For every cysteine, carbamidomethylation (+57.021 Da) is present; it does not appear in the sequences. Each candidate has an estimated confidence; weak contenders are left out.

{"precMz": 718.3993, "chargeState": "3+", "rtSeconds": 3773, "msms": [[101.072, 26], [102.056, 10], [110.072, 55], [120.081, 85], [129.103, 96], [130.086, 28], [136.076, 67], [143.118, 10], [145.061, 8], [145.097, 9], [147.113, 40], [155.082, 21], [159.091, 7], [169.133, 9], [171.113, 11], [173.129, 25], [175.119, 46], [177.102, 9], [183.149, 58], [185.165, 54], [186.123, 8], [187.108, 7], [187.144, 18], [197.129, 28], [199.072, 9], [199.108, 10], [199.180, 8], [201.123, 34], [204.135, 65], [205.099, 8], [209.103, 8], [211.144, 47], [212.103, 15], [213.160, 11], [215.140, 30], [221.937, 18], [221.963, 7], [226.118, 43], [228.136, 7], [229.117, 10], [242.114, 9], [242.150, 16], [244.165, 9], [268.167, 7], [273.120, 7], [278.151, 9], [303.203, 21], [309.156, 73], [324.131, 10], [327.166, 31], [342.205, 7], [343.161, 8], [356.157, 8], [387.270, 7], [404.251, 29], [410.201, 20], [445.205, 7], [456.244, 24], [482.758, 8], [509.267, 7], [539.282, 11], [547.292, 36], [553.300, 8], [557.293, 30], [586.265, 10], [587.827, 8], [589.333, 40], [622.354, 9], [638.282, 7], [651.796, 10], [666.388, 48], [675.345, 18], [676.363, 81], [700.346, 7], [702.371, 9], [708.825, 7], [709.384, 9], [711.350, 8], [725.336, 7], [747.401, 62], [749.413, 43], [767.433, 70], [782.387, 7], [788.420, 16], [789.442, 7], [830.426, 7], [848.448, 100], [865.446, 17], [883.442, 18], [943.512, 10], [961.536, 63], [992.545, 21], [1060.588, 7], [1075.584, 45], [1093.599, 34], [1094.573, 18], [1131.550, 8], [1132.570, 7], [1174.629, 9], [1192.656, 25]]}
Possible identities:
1. PLPTSGITPGATVLTASGQTVGK (prob. 99%)
Bond coverage: 15 of 22; Source protein: Iron-sulfur cluster assembly factor IBA57, mitochondrial (IBA57, Q5T440); Location: 287-309; Measured neutral mass: 2152.176 Da; Order taken from the database: P1-L2, P3-G6, P9-A11, G18-Q19
Peak identities: 101.072 Q immonium; 129.103 y1-H2O; 130.086 y1-NH3; 143.118 GI-CO internal; 145.061 SG internal; 147.113 y1; 155.082 PG internal; 171.113 GI internal; 173.129 TV-CO internal; 183.149 a2; 185.165 VL-CO internal; 186.123 y2-H2O; 187.108 y2-NH3; 187.144 IT-CO internal; 197.129 IT-H2O internal; 199.108 PT internal; 201.123 TV internal; 204.135 y2; 211.144 b2; 213.160 VL internal; 215.140 IT internal; 226.118 PGA internal; 273.120 SGQ internal; 303.203 y3; 327.166 TPGA internal; 343.161 PTSG internal; 404.251 y4; 456.244 PTSGI internal; 553.300 b6; 557.293 PTSGIT internal; 589.333 y6; 666.388 b7; 676.363 y7; 747.401 y8; 749.413 b8-H2O; 767.433 b8; 848.448 y9; 961.536 y10; 992.545 b11; 1075.584 b12-H2O; 1093.599 b12; 1192.656 b13

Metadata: Sample from Homo sapiens. Sample details: material: liver tissue; method: LC-MS/MS, Q Exactive HF. Ions fragmented via HCD.